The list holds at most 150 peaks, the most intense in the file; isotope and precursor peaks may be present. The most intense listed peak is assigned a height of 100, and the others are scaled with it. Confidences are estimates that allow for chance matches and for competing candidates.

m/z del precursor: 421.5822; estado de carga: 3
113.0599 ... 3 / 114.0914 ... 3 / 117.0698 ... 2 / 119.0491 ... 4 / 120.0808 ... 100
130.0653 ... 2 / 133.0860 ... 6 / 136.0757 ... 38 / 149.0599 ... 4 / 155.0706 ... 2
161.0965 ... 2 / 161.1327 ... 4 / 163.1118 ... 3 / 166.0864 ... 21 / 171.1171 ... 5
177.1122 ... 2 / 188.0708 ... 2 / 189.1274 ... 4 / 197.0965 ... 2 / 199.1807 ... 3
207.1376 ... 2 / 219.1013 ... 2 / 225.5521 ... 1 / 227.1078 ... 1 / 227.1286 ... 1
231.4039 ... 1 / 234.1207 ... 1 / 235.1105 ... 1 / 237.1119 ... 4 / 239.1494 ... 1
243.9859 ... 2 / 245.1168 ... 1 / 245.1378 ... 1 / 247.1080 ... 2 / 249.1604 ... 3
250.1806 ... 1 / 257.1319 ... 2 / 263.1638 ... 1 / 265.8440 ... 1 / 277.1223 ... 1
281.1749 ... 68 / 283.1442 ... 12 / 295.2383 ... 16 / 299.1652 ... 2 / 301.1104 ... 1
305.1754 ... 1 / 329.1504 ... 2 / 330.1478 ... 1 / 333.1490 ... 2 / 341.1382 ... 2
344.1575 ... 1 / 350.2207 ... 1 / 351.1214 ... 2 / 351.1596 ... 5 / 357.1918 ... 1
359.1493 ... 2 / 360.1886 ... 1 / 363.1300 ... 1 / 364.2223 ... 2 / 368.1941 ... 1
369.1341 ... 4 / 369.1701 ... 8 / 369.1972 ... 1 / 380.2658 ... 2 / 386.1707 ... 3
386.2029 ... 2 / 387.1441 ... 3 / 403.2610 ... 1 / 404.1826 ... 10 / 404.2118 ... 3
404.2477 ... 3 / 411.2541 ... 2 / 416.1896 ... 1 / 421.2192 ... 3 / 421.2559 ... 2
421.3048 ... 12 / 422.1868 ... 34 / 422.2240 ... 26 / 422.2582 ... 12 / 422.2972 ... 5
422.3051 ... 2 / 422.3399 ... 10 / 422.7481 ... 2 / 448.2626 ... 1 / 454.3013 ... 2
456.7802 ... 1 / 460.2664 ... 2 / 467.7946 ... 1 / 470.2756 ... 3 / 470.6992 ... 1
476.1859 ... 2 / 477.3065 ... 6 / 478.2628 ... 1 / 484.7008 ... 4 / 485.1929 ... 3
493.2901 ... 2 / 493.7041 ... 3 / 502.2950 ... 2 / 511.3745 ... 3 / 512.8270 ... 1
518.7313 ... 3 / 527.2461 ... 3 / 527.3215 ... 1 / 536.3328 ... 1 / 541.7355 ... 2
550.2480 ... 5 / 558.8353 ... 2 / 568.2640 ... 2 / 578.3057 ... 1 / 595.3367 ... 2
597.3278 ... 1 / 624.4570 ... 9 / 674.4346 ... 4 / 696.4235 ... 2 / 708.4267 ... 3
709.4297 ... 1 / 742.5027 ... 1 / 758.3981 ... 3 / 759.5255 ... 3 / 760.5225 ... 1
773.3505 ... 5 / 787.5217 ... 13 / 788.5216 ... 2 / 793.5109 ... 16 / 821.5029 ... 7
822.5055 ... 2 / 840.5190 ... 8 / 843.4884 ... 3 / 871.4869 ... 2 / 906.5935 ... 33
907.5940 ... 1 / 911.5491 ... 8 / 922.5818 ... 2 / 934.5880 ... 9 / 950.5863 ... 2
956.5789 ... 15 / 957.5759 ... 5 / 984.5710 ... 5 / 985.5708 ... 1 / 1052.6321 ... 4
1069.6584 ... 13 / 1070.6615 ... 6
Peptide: FYKRLLLYF
Posterior probability: 99%
Formula: C66H95N13O12; Calculated monoisotopic mass: 1261.7223 Da; Precursor error: +1.9 ppm; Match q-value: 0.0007; From protein: Metal cation symporter ZIP14 (SLC39A14, Q15043); Residues: 182-190; Protein's organism: Homo sapiens; Observed mass: 1261.725 Da; Order not fixed by the main ion series: F1-R4
Annotation: immonium F (120.0808); immonium Y (136.0757); y1+ (166.0864); a2+ (283.1442); y2+ (329.1504); b6++ (411.2541); b7++ (467.7946); internal KRLL (511.3745); b4-NH3+ (578.3057); b4+ (595.3367); b5+ (708.4267); b5+ iso1 (709.4297); a6+ (793.5109); b6+ (821.5029); b6+ iso1 (822.5055); a7+ (906.5935); a7+ iso1 (907.5940); b7+ (934.5880)

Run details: In terms of species, the sample is from Homo sapiens. The sample: material: primary tumor tissue (sigmoid colon); clinical group: colon adenocarcinoma; extract: HLA class I peptides (W6/32 immunoprecipitation). No digest: the peptides were measured without adding a protease. The instrument used was Orbitrap Ascend.